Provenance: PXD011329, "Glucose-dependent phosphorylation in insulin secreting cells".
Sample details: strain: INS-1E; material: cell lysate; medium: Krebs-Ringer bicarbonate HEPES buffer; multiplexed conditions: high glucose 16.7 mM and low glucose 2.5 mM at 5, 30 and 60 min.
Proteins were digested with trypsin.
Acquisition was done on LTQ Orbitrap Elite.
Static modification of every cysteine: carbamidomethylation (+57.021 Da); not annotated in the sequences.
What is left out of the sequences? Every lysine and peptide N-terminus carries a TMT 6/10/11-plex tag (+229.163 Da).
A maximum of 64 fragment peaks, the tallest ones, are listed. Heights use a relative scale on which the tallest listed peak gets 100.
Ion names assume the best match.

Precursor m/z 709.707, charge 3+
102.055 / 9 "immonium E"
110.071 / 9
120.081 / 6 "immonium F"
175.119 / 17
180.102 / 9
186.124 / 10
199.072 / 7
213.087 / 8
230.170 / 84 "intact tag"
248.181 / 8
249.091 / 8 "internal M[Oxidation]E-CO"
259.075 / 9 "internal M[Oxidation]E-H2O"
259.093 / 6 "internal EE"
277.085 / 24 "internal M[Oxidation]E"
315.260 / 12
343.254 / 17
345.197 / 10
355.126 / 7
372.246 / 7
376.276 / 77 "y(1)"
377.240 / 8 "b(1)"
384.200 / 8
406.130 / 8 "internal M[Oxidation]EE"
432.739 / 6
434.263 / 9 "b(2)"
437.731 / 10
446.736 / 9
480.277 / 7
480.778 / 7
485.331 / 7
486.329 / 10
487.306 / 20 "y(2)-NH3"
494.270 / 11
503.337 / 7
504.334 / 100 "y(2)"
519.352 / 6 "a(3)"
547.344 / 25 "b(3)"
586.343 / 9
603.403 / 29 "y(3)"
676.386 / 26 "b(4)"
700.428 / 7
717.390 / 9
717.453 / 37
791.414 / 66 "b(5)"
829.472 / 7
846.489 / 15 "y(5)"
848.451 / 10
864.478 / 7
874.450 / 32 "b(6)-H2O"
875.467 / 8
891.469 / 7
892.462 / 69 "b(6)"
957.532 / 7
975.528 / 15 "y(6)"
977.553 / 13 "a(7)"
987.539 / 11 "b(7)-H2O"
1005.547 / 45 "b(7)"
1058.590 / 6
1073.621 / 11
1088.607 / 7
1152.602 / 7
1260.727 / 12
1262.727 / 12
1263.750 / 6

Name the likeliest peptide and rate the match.
FGIEDTLM[Oxidation]EENVQK
Probability correct: 99%

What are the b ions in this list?
b1, b2, b3, b4, b5, b6 and b7.